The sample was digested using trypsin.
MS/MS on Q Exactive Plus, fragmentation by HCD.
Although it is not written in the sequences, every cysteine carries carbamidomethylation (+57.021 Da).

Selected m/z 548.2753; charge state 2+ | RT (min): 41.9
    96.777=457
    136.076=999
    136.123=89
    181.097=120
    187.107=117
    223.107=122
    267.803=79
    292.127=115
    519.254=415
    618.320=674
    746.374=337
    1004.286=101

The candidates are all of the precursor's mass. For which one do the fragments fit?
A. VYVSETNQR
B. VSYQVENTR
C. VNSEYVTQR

Chosen: B (VSYQVENTR). The matched b and y ions number 0 for A, 4 for B and 0 for C.

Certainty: almost certain
Peak assignments: 136.08 = imm. Y, 618.32 = y5, 519.25 = y4, 746.37 = y6, 187.11 = b2, 292.13 = internal YQ